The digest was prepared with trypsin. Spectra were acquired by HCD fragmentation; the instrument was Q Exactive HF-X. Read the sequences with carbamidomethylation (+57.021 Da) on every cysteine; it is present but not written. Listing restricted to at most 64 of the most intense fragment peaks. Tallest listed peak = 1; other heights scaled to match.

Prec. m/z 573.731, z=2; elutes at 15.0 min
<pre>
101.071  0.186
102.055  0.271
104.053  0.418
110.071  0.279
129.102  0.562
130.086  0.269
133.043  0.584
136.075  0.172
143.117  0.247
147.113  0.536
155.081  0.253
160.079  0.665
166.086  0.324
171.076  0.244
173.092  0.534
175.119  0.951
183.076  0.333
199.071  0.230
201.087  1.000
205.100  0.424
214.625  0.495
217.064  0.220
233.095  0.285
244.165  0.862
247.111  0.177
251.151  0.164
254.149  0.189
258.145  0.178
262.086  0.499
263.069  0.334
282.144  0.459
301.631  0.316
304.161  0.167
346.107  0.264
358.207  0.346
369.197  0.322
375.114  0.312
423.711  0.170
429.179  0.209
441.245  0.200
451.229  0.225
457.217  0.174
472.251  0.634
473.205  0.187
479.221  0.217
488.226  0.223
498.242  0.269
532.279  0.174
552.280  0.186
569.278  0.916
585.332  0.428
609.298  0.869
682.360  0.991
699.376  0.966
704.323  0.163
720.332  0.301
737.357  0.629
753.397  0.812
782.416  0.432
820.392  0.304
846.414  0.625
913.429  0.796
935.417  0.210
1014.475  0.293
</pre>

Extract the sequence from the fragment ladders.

Precursor (2+) at m/z 573.731: neutral mass 1145.447 Da.

y ladder (C-terminus first), start = water + proton (19.018):
y1 175.119: +156.101 = R
y2 304.161: +129.042 = E
y3 451.229: +147.068 = F
y4 552.280: +101.051 = T
y5 609.298: +57.018 = G
y6 737.357: +128.059 = Q
Beyond the last y ion, up to the whole peptide (MH+): 409.10 = a gap of unknown composition

Together the steps give <gap 409.10>QGTFER, with each open stretch written as its mass.

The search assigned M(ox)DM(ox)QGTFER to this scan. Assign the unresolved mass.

409.10 Da is M(ox)DM(ox), whose residues add up to 409.098.
Its calculated mass is 1145.448 Da, and the precursor gives 1145.447.

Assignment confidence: high
Fragment matches:
175.119 → y(1)
609.298 → y(5)
737.357 → y(6)
104.053 → imm. M
263.069 → b(2)
820.392 → y(7)-CH4SO
720.332 → y(6)-NH3
102.055 → imm. E
346.107 → b(3)-CH4SO
199.071 → b(2)-CH4SO
451.229 → y(3)
935.417 → y(8)-CH4SO
101.071 → imm. Q
552.280 → y(4)
304.161 → y(2)
Likely co-fragmented peptide: EAVM(ox)NINNPK, 2+, precursor 573.28. Ions: y(1) 147.113, b(2) 201.087, y(2) 244.165, y(3) 358.207, y(4) 472.251, y(5) 585.332, y(6) 699.376, y(7) 846.414